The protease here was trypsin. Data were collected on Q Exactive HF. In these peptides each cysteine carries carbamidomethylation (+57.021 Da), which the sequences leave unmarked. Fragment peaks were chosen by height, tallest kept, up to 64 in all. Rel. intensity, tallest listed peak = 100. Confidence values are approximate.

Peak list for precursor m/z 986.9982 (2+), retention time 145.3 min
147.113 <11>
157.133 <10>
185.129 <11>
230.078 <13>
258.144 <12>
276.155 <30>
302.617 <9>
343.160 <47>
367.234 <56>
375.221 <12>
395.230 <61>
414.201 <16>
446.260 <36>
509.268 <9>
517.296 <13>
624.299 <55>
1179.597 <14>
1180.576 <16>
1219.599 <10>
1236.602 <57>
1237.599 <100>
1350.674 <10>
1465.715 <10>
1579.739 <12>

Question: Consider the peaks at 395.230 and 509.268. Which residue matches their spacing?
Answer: Between the peaks lies a gap of 114.038, matching asparagine (N), for which the residue mass is 114.043.

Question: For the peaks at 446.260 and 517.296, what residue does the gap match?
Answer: The spacing comes out at 71.036. That corresponds to alanine (A), residue mass 71.037.

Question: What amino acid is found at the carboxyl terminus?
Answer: Lysine, written K.

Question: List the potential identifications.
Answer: [Gln->pyro-Glu]-QVAINDIGSAEDFLAAVEK [very high]

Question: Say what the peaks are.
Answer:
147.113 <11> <y1+>
157.133 <10> <internal AI-CO>
185.129 <11> <internal AI>
230.078 <13> <internal ND>
258.144 <12> <y2-H2O+>
276.155 <30> <y2+>
302.617 <9> <unassigned>
343.160 <47> <internal IND>
367.234 <56> <a4+>
375.221 <12> <y3+>
395.230 <61> <b4+>
414.201 <16> <internal AIND>
446.260 <36> <y4+>
509.268 <9> <b5+>
517.296 <13> <y5+>
624.299 <55> <b6+>
1179.597 <14> <y11+>
1180.576 <16> <unassigned>
1219.599 <10> <y12-NH3+>
1236.602 <57> <y12+>
1237.599 <100> <unassigned>
1350.674 <10> <unassigned>
1465.715 <10> <unassigned>
1579.739 <12> <unassigned>